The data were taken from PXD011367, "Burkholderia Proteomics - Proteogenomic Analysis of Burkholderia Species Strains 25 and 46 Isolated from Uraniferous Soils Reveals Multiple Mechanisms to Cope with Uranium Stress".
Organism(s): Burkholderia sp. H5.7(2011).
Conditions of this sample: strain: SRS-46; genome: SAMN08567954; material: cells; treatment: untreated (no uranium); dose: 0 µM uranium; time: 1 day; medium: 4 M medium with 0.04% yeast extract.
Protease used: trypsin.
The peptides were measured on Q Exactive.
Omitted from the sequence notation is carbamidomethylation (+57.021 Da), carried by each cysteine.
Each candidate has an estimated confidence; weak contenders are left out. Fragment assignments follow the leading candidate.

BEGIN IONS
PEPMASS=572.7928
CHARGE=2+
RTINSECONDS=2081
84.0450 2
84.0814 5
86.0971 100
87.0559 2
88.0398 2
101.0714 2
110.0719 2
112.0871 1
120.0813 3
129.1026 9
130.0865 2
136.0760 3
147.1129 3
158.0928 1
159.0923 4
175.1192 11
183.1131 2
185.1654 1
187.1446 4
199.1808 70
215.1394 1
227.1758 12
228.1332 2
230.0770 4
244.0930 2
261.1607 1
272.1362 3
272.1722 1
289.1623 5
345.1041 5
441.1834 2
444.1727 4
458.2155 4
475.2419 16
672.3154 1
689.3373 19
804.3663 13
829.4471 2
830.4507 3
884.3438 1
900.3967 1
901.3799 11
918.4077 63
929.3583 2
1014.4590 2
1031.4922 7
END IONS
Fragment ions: 175.12 = y_1; 289.16 = y_2; 475.24 = y_3; 689.34 = y_5; 804.37 = y_6; 918.41 = y_7; 1031.49 = y_8; 227.18 = b_2; 158.09 = y_1-NH3; 272.14 = y_2-NH3; 458.22 = y_3-NH3; 672.32 = y_5-NH3; 900.40 = y_7-H2O; 901.38 = y_7-NH3; 1014.46 = y_8-NH3; 199.18 = a_2; 228.13 = IN internal; 230.08 = ND internal; 345.10 = NDD internal; 444.17 = NDDV internal; 86.10 = immonium L/I; 87.06 = immonium N; 88.04 = immonium D; 112.09 = immonium R-NH3; 159.09 = immonium W
Peptide candidates: {"LINDDVWNR": 0.99}
Formula: C50H77N15O16
Calculated mass: 1143.5673 Da
Intensity explained: 87%
Bond coverage: 7 of 8
Measured neutral mass: 1143.571 Da
Residues the ladder does not order: D5-V6